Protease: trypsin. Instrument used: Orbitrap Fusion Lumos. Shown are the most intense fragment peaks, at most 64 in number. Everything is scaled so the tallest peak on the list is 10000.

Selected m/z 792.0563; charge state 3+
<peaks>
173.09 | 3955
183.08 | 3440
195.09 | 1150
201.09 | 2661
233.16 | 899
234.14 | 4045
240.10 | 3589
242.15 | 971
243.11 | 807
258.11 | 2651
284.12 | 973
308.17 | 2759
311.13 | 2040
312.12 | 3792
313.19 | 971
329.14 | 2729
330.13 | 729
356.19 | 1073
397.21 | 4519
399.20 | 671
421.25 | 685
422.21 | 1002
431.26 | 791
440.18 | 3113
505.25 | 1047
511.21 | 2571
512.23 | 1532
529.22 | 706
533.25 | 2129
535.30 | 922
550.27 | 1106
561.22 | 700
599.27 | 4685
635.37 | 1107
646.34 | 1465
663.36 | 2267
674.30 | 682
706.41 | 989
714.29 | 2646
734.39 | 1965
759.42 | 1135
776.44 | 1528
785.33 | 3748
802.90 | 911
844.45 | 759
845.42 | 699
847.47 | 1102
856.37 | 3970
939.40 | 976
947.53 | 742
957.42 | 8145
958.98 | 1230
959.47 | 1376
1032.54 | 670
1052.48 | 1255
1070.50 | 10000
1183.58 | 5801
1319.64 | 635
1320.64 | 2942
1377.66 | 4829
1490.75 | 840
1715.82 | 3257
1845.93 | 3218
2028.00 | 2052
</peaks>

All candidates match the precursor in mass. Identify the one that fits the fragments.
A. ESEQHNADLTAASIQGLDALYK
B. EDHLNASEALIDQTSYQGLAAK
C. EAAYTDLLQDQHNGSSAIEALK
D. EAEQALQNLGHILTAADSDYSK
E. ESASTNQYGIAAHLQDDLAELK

D = EAEQALQNLGHILTAADSDYSK. Tally of matched b and y ions: 0 for A, 0 for B, 1 for C, 18 for D and 0 for E.

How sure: 0.99
Peak assignments: 234.14 (y2) | 397.21 (y3) | 599.27 (y5) | 714.29 (y6) | 785.33 (y7) | 856.37 (y8) | 957.42 (y9) | 1070.50 (y10) | 1183.58 (y11) | 1320.64 (y12) | 1377.66 (y13) | 1490.75 (y14) | 802.90 (y15++) | 1845.93 (y17) | 958.98 (y18++) | 201.09 (b2) | 330.13 (b3) | 529.22 (b5) | 939.40 (y9-H2O) | 1715.82 (y16-NH3) | 2028.00 (y19-NH3) | 183.08 (b2-H2O) | 312.12 (b3-H2O) | 440.18 (b4-H2O) | 511.21 (b5-H2O) | 173.09 (a2) | 195.09 (int. GH) | 240.10 (int. EQ-H2O) | 242.15 (int. LQ) | 243.11 (int. QN) | 258.11 (int. EQ) | 308.17 (int. LGH) | 311.13 (int. AEQ-H2O) | 313.19 (int. QAL) | 329.14 (int. AEQ) | 356.19 (int. LQN) | 421.25 (int. LGHI) | 422.21 (int. NLGH)